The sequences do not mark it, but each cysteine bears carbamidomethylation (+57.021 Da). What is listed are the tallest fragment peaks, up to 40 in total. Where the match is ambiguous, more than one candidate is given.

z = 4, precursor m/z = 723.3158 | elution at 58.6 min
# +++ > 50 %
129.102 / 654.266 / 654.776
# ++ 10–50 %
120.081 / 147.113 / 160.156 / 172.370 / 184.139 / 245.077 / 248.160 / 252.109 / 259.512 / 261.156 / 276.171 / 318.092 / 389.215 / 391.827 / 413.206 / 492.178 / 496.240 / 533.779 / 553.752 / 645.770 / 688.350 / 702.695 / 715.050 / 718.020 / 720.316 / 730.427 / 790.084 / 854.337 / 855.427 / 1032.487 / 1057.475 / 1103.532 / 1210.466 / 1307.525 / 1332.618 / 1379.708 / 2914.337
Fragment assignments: 147.113 y1 +K, 248.160 y2 +T, 1210.466 y11, 1307.525 y12 +P, 654.266 y12²⁺, 252.109 b2 +NH, 496.240 b8²⁺, 553.752 b9²⁺ +D, 654.776 b11²⁺ +SD, 129.102 y1-H2O, 645.770 b11-H2O²⁺, 318.092 internal-DSD, 120.081 imm. F
Peptide call: NHTRYGYVDSDFKPPEMGGESCDTK
Confidence in the match: highly likely
Modifications: only the fixed ones
Formula: C122H180N34O44S2
Precursor mass error: +0.2 ppm
Intensity explained: 49%
Bond coverage: 8 of 24
Source protein: Zinc finger protein Xfin-like (LOC113502147, A0A7E5WG01)
Taxon: Trichoplusia ni
Order not shown by the fragments: N1-H2, T3-V8, S10-D11, F12-K13, P15-D23

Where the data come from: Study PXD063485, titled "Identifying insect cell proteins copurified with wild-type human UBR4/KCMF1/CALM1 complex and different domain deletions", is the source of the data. Taxonomy: Trichoplusia ni. Conditions of this sample: strain: High Five cells; material: purified recombinant human UBR4/KCMF1/CALM1 complex with copurified insect proteins; extract: HisTrap affinity and size-exclusion purification. Protease: trypsin. Instrument: Orbitrap Exploris 480 (fragmentation by HCD).